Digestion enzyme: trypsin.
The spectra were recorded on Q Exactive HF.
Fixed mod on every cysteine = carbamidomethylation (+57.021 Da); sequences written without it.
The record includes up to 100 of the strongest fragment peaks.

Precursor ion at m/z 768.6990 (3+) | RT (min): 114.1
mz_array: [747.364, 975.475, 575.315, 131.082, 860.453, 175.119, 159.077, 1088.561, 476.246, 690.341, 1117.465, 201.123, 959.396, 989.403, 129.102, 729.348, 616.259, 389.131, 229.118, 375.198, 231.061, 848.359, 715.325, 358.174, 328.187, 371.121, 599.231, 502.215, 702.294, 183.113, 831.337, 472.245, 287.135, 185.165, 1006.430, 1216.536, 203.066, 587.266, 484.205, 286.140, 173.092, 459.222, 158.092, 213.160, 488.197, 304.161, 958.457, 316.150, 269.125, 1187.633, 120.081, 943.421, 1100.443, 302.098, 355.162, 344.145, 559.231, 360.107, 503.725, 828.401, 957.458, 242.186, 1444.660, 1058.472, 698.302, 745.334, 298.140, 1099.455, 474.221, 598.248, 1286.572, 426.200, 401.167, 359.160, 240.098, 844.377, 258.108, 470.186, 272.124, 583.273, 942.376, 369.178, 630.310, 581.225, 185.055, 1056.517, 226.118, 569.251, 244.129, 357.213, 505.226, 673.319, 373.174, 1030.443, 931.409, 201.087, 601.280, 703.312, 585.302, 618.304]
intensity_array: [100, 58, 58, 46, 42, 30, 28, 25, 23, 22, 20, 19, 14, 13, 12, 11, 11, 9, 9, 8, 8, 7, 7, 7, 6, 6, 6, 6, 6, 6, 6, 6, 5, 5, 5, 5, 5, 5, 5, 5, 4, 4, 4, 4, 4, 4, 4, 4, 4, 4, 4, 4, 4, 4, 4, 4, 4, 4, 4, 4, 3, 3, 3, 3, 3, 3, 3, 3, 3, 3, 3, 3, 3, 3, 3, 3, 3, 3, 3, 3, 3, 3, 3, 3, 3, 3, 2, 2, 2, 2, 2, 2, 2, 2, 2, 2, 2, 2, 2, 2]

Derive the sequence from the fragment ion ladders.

For the precursor at m/z 768.6990 in charge state 3+, the neutral mass is 2303.075 Da.

The y-ion series, read from the C-terminus, with a start of 19.018 (water plus a proton):
y1 175.119: +156.101 = R
y2 304.161: +129.042 = E
y3 375.198: +71.037 = A
y4 476.246: +101.048 = T
y5 575.315: +99.069 = V
y6 690.341: +115.026 = D
y7 747.364: +57.023 = G
y8 860.453: +113.089 = L/I
y9 975.475: +115.022 = D
y10 1088.561: +113.086 = L/I
y11 1187.633: +99.072 = V
Last y ion to whole peptide (MH+): 1116.45 = a gap that this step does not resolve

b series, reading in from the N-terminus, initial value a proton (1.007):
b2 159.077: +158.070 = maybe A + S, or G + T; order not shown
b4 389.131: +230.054 = perhaps D + D
b5 502.215: +113.084 = L/I
b6 630.310: +128.095 = K
b7 745.334: +115.024 = D
b9 989.403: +244.069 = maybe D + E, or M(+15.99) + P; order not shown
b10 1117.465: +128.062 = Q
b11 1216.536: +99.071 = V
b13 1444.660: +228.124 = maybe D + L/I, or E + V; order not shown

So far the sequence reads <158.070><230.054>LKD<244.069>QVLDLGDVTAER, with masses in place of the unread parts. L = Leu or Ile.

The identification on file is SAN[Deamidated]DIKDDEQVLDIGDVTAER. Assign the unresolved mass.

158.070 Da is SA, whose residues add up to 158.069.
230.054 Da is N[Deamidated]D, whose residues add up to 230.054.
244.069 Da is DE, whose residues add up to 244.070.
Total: 2303.076 Da calculated, 2303.075 Da from the precursor.

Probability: 0.98
Fragment ions:
mz,ion
131.082,a_2
158.092,y_1-NH3
159.077,b_2
173.092,TA internal
175.119,y_1
183.113,VT-H2O internal
185.165,VL-CO internal
201.087,AE internal
201.123,VT internal
203.066,N[Deamidated]D-CO internal
213.160,VL internal
229.118,DI internal
231.061,N[Deamidated]D internal
240.098,EQ-H2O internal
242.186,IK internal
244.129,KD internal
258.108,EQ internal
272.124,GDV internal
286.140,DIG internal
287.135,y_2-NH3
298.140,DVT-H2O internal
302.098,AN[Deamidated]D internal
304.161,y_2
316.150,DVT internal
328.187,VLD internal
344.145,N[Deamidated]DI internal
357.213,DIK internal
358.174,y_3-NH3
360.107,DDE internal
371.121,b_4-H2O
373.174,b_7^2
375.198,y_3
389.131,b_4
401.167,DIGD internal
459.222,y_4-NH3
474.221,a_5
476.246,y_4
484.205,b_5-H2O
488.197,KDDE internal
502.215,b_5
559.231,b_10^2
575.315,y_5
630.310,b_6
673.319,y_6-NH3
690.341,y_6
729.348,y_7-H2O
745.334,b_7
747.364,y_7
860.453,y_8
957.458,y_9-H2O
958.457,y_9-NH3
975.475,y_9
989.403,b_9
1088.561,y_10
1099.455,b_10-H2O
1100.443,b_10-NH3
1117.465,b_10
1187.633,y_11
1216.536,b_11
1444.660,b_13